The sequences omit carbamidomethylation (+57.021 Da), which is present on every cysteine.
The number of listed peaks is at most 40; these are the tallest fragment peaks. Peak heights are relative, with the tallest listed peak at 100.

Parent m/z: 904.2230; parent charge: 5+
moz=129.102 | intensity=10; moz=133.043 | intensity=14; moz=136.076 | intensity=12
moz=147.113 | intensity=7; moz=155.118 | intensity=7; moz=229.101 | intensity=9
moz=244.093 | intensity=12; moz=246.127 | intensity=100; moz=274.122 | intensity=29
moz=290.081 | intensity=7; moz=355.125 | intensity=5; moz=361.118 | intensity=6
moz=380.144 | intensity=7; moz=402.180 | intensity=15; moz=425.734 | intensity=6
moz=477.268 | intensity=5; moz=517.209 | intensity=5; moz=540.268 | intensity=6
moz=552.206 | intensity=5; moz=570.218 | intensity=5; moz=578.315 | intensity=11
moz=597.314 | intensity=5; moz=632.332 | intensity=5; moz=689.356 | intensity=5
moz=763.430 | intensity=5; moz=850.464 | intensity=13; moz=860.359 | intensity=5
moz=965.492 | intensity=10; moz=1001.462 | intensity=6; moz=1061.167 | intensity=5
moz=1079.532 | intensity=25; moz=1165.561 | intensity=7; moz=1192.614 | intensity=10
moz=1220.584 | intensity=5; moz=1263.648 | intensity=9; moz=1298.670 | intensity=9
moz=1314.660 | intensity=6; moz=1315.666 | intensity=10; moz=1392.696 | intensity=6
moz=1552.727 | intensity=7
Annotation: 129.102 = y(1)-H2O | 133.043 = a(1) | 136.076 = Imm-Y | 147.113 = y(1) | 244.093 = internal-QD | 246.127 = a(2) | 274.122 = b(2) | 290.081 = internal-CE | 361.118 = internal-CEA | 402.180 = b(3) | 425.734 = y(9)++ | 477.268 = y(5) | 517.209 = b(4) | 540.268 = y(11)++ | 578.315 = y(6) | 632.332 = y(13)++ | 763.430 = y(8) | 850.464 = y(9) | 860.359 = b(7) | 965.492 = y(10) | 1079.532 = y(11) | 1192.614 = y(12) | 1263.648 = y(13) | 1392.696 = y(14) | 1552.727 = y(15)
Peptide candidates:
#1 CLQDQNTYTLVIDKVNTEDHQGEYVCEALNDSGKTATSAK via the M+1 peak - more likely than not, 75%
#2 CLQDQNTYTLVIDKVN[Deamidated]TEDHQGEYVCEALNDSGKTATSAK - less likely, 5%
#3 CLQDQNTYTLVIDKVNTEDHQ[Deamidated]GEYVCEALNDSGKTATSAK - less likely, 5%
Source protein: Titin (TTN, Q8WZ42) | Precursor neutral mass: 4516.079 Da (M+1 peak)

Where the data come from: The sample under study is from Homo sapiens. Conditions of this sample: clinical group: histologically normal; time: fetal; material: heart; extract: basic reversed-phase peptide fractionation; method: basic reversed-phase fractionation, LTQ Orbitrap Elite; fraction: 17. The digest was prepared with trypsin. The experiment used HCD for fragmentation.